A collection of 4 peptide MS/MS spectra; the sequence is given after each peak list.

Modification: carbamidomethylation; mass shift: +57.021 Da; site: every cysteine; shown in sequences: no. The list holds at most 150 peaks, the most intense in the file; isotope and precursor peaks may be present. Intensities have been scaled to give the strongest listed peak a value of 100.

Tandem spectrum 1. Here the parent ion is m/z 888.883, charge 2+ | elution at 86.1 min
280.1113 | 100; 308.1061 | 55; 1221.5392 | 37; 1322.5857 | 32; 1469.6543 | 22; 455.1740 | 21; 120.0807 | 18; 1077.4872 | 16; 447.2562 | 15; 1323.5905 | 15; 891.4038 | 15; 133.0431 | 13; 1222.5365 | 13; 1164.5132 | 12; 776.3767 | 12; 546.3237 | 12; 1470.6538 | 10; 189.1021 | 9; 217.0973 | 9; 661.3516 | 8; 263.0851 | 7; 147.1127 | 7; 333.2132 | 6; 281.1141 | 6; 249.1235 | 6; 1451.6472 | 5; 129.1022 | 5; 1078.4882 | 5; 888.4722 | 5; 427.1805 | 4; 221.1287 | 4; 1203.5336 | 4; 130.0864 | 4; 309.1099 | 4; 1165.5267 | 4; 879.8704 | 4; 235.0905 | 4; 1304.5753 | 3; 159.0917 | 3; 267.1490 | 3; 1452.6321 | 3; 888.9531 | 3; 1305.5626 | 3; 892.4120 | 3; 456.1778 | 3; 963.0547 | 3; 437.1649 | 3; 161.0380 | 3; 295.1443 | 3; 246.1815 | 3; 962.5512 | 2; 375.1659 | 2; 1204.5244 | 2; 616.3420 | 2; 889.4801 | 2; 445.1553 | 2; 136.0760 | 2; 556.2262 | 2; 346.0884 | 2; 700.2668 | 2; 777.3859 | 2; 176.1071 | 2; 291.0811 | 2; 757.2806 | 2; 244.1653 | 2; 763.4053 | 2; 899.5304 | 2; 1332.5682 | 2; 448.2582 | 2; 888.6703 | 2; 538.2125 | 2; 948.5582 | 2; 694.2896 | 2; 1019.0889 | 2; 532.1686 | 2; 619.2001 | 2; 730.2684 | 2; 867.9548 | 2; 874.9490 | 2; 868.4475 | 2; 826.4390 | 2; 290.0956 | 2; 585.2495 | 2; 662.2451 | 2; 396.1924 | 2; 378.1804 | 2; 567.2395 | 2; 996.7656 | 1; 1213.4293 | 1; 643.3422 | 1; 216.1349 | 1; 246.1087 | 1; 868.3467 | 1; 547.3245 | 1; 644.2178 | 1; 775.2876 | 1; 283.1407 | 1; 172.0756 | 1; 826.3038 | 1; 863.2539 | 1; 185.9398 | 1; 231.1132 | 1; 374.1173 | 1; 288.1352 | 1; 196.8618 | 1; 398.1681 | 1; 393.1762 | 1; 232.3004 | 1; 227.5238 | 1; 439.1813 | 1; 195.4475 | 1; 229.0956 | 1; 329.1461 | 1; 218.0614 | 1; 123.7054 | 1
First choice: CFFTGSWDDDVNSVK
ID confidence: 99%
Precursor neutral mass: 1775.751 Da
Fragment ions:
m/z 120.0807: imm F
m/z 129.1022: y_1-H2O
m/z 130.0864: y_1-NH3
m/z 133.0431: a_1
m/z 147.1127: y_1
m/z 159.0917: imm W
m/z 221.1287: internal FT-CO
m/z 231.1132: internal FT-H2O
m/z 246.1087: internal TGS
m/z 246.1815: y_2
m/z 249.1235: internal FT
m/z 267.1490: internal FF-CO
m/z 280.1113: a_2
m/z 281.1141: a_2 isotope
m/z 290.0956: b_2-H2O
m/z 295.1443: internal FF
m/z 308.1061: b_2
m/z 309.1099: b_2 isotope
m/z 329.1461: internal DVN
m/z 333.2132: y_3
m/z 346.0884: internal DDD
m/z 378.1804: internal FFT-H2O
m/z 393.1762: internal FTGS
m/z 396.1924: internal FFT
m/z 427.1805: a_3
m/z 437.1649: b_3-H2O
m/z 445.1553: internal DDDV
m/z 447.2562: y_4
m/z 448.2582: y_4 isotope
m/z 455.1740: b_3
m/z 456.1778: b_3 isotope
m/z 532.1686: internal WDDD
m/z 538.2125: b_4-H2O
m/z 546.3237: y_5
m/z 547.3245: y_5 isotope
m/z 556.2262: b_4
m/z 643.3422: y_6-H2O
m/z 661.3516: y_6
m/z 776.3767: y_7
m/z 777.3859: y_7 isotope
m/z 868.3467: b_7-H2O
m/z 879.8704: prec-H2O++
m/z 891.4038: y_8
m/z 892.4120: y_8 isotope
m/z 1077.4872: y_9
m/z 1078.4882: y_9 isotope
m/z 1164.5132: y_10
m/z 1165.5267: y_10 isotope
m/z 1203.5336: y_11-H2O
m/z 1213.4293: b_10-H2O
m/z 1221.5392: y_11
m/z 1222.5365: y_11 isotope
m/z 1304.5753: y_12-H2O
m/z 1305.5626: y_12-NH3
m/z 1322.5857: y_12
m/z 1323.5905: y_12 isotope
m/z 1451.6472: y_13-H2O
m/z 1452.6321: y_13-NH3
m/z 1469.6543: y_13
m/z 1470.6538: y_13 isotope

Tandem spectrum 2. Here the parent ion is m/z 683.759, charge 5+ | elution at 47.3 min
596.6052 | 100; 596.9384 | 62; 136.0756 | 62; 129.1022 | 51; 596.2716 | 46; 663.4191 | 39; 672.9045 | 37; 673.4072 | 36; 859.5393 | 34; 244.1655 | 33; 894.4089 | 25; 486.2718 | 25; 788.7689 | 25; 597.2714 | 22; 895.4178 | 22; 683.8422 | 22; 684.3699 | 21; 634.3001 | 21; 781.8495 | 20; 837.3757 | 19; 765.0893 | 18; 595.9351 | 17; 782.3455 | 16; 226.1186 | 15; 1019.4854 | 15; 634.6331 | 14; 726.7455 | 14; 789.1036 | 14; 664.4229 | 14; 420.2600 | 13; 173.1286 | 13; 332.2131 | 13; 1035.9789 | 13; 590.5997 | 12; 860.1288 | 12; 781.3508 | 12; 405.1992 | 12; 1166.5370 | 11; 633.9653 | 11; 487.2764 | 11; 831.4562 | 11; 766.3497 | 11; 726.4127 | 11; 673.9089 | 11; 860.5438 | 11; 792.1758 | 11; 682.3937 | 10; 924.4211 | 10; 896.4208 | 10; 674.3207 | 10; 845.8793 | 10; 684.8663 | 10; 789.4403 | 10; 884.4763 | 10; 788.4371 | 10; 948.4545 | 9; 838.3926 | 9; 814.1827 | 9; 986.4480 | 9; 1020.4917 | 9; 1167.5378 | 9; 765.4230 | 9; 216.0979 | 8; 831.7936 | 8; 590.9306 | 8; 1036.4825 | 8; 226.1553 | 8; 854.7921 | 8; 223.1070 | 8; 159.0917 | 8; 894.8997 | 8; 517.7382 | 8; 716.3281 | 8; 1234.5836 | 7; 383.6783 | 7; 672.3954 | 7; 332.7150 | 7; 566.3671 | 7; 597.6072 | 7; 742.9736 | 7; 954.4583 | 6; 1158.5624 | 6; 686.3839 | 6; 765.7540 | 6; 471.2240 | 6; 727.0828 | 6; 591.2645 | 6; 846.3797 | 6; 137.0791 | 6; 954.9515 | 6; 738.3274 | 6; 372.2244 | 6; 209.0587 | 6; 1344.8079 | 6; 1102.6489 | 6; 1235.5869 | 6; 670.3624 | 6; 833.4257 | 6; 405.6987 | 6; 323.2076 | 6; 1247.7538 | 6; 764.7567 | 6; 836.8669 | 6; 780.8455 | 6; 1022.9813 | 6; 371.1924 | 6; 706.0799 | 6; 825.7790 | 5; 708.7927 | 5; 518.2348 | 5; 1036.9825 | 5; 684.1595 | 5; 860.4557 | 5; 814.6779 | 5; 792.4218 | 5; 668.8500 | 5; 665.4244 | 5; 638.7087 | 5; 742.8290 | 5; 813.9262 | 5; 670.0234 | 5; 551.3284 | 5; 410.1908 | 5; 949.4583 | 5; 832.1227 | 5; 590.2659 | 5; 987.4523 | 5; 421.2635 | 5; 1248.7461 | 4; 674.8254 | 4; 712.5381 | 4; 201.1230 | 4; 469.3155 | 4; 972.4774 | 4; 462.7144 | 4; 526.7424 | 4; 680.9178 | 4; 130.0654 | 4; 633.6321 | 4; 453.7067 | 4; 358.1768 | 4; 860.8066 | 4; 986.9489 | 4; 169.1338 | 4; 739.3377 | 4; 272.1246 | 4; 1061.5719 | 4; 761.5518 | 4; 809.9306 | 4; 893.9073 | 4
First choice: YSGRTNSASQADYTGRGGAAVPPYKPVPPPKPK
ID confidence: 90%
Precursor neutral mass: 3413.759 Da
Fragment ions:
m/z 129.1022: y_1-H2O
m/z 136.0756: imm Y
m/z 137.0791: imm Y isotope
m/z 223.1070: a_2
m/z 226.1553: y_2-H2O
m/z 244.1655: y_2
m/z 323.2076: internal PPK
m/z 332.2131: y_6++
m/z 332.7150: y_6++ isotope
m/z 358.1768: internal PPY
m/z 383.6783: b_7++
m/z 410.1908: b_8-H2O++
m/z 420.2600: internal PPPK
m/z 421.2635: internal PPPK isotope
m/z 453.7067: b_9-H2O++
m/z 462.7144: b_9++
m/z 469.3155: y_4
m/z 486.2718: internal PPYK
m/z 487.2764: internal PPYK isotope
m/z 517.7382: b_10-H2O++
m/z 518.2348: b_10-H2O++ isotope
m/z 526.7424: b_10++
m/z 566.3671: y_5
m/z 634.3001: b_19+++
m/z 634.6331: b_19+++ isotope
m/z 663.4191: y_6
m/z 664.4229: y_6 isotope
m/z 665.4244: y_6 2nd isotope
m/z 672.9045: y_12++
m/z 673.4072: y_12++ isotope
m/z 673.9089: y_12++ 2nd isotope
m/z 682.3937: internal PPYKPV
m/z 726.4127: y_21+++
m/z 726.7455: y_21+++ isotope
m/z 727.0828: y_21+++ 2nd isotope
m/z 742.8290: b_14-H2O++
m/z 764.7567: y_22+++
m/z 766.3497: b_7
m/z 788.4371: y_23+++
m/z 788.7689: y_23+++ isotope
m/z 789.1036: y_23+++ 2nd isotope
m/z 789.4403: y_23+++ 3rd isotope
m/z 837.3757: b_8
m/z 859.5393: y_8
m/z 860.1288: y_25+++
m/z 860.4557: y_25+++ isotope
m/z 860.5438: y_8 isotope
m/z 896.4208: a_9
m/z 924.4211: b_9
m/z 986.4480: b_20++
m/z 986.9489: b_20++ isotope
m/z 987.4523: b_20++ 2nd isotope
m/z 1035.9789: b_21++
m/z 1036.4825: b_21++ isotope
m/z 1036.9825: b_21++ 2nd isotope
m/z 1247.7538: y_11
m/z 1344.8079: y_12

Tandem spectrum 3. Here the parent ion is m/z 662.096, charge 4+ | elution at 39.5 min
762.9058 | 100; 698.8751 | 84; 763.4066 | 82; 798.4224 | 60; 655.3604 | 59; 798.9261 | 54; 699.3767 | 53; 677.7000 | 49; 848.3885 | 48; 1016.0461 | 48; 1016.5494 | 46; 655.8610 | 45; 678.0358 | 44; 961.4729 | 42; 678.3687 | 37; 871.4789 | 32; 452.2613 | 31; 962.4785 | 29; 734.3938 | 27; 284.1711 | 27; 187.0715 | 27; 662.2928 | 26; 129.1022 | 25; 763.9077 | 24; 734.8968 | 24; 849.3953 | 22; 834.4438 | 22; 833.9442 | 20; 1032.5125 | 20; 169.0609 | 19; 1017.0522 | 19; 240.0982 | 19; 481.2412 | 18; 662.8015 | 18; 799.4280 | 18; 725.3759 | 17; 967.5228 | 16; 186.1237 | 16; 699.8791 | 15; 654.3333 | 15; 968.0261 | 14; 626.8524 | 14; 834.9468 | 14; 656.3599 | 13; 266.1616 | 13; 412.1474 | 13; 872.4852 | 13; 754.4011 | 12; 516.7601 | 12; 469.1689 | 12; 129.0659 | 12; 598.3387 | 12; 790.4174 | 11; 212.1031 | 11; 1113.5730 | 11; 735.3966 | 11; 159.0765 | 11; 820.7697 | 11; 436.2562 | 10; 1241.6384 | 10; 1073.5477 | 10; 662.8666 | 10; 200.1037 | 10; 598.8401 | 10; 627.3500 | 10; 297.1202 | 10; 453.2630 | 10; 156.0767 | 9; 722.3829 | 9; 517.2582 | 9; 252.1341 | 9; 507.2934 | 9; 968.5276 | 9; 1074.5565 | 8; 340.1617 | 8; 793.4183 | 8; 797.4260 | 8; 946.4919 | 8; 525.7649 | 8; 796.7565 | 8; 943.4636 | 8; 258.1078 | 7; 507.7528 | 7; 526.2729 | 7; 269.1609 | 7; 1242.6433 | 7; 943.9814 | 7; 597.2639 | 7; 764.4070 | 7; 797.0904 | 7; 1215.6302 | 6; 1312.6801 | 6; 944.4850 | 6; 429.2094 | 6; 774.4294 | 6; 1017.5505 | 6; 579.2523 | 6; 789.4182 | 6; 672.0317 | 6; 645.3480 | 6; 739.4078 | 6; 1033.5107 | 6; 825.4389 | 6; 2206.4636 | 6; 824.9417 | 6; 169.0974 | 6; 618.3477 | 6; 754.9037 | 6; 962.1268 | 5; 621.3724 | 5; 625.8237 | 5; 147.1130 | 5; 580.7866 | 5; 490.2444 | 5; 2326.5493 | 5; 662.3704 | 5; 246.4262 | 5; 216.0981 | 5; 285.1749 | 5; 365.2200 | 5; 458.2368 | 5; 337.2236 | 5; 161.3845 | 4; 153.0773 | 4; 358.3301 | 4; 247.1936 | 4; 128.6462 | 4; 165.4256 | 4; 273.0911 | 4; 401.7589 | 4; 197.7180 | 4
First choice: EGAGDGKPPGLAAGASGGPARPPPQPAHK
ID confidence: 99%
Precursor neutral mass: 2644.355 Da
Fragment ions:
m/z 129.0659: internal GA
m/z 129.1022: y_1-H2O
m/z 147.1130: y_1
m/z 159.0765: a_2
m/z 169.0609: b_2-H2O
m/z 169.0974: internal PA
m/z 186.1237: internal GK
m/z 187.0715: b_2
m/z 200.1037: internal AAG
m/z 212.1031: internal GGP
m/z 216.0981: internal GAS
m/z 240.0982: b_3-H2O
m/z 252.1341: internal PPG
m/z 258.1078: b_3
m/z 266.1616: y_2-H2O
m/z 284.1711: y_2
m/z 285.1749: y_2 isotope
m/z 297.1202: b_4-H2O
m/z 365.2200: internal PPGL
m/z 412.1474: b_5-H2O
m/z 436.2562: internal PPGLA
m/z 452.2613: y_4
m/z 453.2630: y_4 isotope
m/z 469.1689: b_6-H2O
m/z 481.2412: b_11-H2O++
m/z 490.2444: b_11++
m/z 507.2934: internal PPGLAA
m/z 516.7601: b_12-H2O++
m/z 517.2582: b_12-H2O++ isotope
m/z 525.7649: b_12++
m/z 580.7866: b_14-H2O++
m/z 597.2639: b_7-H2O
m/z 598.3387: y_11++
m/z 598.8401: y_11++ isotope
m/z 626.8524: y_12++
m/z 627.3500: y_12++ isotope
m/z 645.3480: y_21+++
m/z 655.3604: y_13++
m/z 655.8610: y_13++ isotope
m/z 656.3599: y_13++ 2nd isotope
m/z 677.7000: y_22+++
m/z 678.0358: y_22+++ isotope
m/z 678.3687: y_22+++ 2nd isotope
m/z 698.8751: y_14++
m/z 699.3767: y_14++ isotope
m/z 699.8791: y_14++ 2nd isotope
m/z 734.3938: y_15++
m/z 734.8968: y_15++ isotope
m/z 735.3966: y_15++ 2nd isotope
m/z 739.4078: y_24+++
m/z 762.9058: y_16++
m/z 763.4066: y_16++ isotope
m/z 763.9077: y_16++ 2nd isotope
m/z 764.4070: y_16++ 3rd isotope
m/z 774.4294: y_7
m/z 789.4182: y_17-H2O++
m/z 796.7565: y_26+++
m/z 797.0904: y_26+++ isotope
m/z 797.4260: y_26+++ 2nd isotope
m/z 798.4224: y_17++
m/z 798.9261: y_17++ isotope
m/z 799.4280: y_17++ 2nd isotope
m/z 824.9417: y_18-H2O++
m/z 825.4389: y_18-H2O++ isotope
m/z 833.9442: y_18++
m/z 834.4438: y_18++ isotope
m/z 834.9468: y_18++ 2nd isotope
m/z 848.3885: b_10-H2O
m/z 849.3953: b_10-H2O isotope
m/z 871.4789: y_8
m/z 872.4852: y_8 isotope
m/z 961.4729: b_11-H2O
m/z 962.4785: b_11-H2O isotope
m/z 967.5228: y_21++
m/z 968.0261: y_21++ isotope
m/z 968.5276: y_21++ 2nd isotope
m/z 1016.0461: y_22++
m/z 1016.5494: y_22++ isotope
m/z 1017.0522: y_22++ 2nd isotope
m/z 1017.5505: y_22++ 3rd isotope
m/z 1032.5125: b_12-H2O
m/z 1033.5107: b_12-H2O isotope

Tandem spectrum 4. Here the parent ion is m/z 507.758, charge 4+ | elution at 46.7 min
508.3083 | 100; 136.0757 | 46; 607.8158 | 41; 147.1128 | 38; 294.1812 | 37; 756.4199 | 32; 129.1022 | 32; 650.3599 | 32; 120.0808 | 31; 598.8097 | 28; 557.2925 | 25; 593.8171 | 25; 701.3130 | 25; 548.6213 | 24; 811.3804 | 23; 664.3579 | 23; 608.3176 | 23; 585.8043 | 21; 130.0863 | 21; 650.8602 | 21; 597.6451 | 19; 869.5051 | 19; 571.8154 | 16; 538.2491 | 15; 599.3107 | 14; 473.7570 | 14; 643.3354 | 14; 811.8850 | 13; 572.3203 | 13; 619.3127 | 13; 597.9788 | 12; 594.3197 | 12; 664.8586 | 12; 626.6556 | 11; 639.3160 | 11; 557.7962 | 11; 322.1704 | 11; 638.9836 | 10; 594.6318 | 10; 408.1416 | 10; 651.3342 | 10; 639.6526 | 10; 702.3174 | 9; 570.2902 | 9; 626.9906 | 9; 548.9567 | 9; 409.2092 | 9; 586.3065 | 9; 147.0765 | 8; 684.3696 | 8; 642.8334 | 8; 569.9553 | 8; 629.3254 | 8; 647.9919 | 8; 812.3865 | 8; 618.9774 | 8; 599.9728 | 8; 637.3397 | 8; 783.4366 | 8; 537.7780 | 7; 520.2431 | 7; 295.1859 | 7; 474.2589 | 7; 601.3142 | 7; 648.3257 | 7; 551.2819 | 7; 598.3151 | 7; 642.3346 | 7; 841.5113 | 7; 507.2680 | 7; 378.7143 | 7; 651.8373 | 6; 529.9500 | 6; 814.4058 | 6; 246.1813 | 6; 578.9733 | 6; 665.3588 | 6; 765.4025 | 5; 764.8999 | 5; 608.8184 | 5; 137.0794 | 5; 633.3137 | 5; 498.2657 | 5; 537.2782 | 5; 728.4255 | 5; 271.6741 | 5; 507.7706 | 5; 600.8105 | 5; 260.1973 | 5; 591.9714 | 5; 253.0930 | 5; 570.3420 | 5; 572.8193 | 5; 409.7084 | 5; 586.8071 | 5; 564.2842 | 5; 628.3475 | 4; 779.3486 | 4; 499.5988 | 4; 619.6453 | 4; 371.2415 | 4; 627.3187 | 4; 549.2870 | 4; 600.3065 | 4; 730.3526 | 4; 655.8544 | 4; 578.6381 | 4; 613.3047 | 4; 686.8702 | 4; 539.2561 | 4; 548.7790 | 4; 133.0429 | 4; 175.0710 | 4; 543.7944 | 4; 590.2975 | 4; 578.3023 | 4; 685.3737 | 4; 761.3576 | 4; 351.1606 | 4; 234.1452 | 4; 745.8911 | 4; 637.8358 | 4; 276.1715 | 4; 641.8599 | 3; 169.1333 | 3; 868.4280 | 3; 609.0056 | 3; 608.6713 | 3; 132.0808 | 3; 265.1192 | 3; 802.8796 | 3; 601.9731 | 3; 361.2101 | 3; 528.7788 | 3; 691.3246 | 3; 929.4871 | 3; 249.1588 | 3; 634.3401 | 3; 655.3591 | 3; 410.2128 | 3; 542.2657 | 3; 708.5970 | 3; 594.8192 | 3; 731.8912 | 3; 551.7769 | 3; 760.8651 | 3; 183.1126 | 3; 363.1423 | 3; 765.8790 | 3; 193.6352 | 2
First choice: LTRQASERNGTLYEDFK
ID confidence: 99%
Precursor neutral mass: 2027.003 Da
Fragment ions:
m/z 120.0808: imm F
m/z 129.1022: y_1-H2O
m/z 130.0863: y_1-NH3
m/z 136.0757: imm Y
m/z 137.0794: imm Y isotope
m/z 147.1128: y_1
m/z 276.1715: y_2-H2O
m/z 294.1812: y_2
m/z 295.1859: y_2 isotope
m/z 351.1606: y_5++
m/z 371.2415: b_3
m/z 408.1416: internal YED
m/z 409.2092: y_3
m/z 410.2128: y_3 isotope
m/z 520.2431: y_4-H2O
m/z 528.7788: b_9++
m/z 538.2491: y_4
m/z 539.2561: y_4 isotope
m/z 548.7790: b_10-NH3++
m/z 557.2925: b_10++
m/z 557.7962: b_10++ isotope
m/z 570.3420: b_5
m/z 598.8097: b_11-H2O++
m/z 599.3107: b_11-H2O++ isotope
m/z 607.8158: b_11++
m/z 608.3176: b_11++ isotope
m/z 608.8184: b_11++ 2nd isotope
m/z 613.3047: y_10-NH3++
m/z 638.9836: y_16+++
m/z 639.3160: y_16+++ isotope
m/z 639.6526: y_16+++ 2nd isotope
m/z 655.3591: b_12-H2O++
m/z 664.3579: b_12++
m/z 664.8586: b_12++ isotope
m/z 665.3588: b_12++ 2nd isotope
m/z 701.3130: y_5
m/z 702.3174: y_5 isotope
m/z 745.8911: b_13++
m/z 814.4058: y_6

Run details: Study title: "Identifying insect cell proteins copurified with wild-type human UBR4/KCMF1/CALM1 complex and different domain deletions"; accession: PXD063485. Species: Trichoplusia ni. Sample conditions: strain: High Five cells; material: purified recombinant human UBR4/KCMF1/CALM1 complex with copurified insect proteins; extract: HisTrap affinity and size-exclusion purification. Digestion: trypsin. Fragmentation was carried out by HCD, with Orbitrap Exploris 480 as the instrument.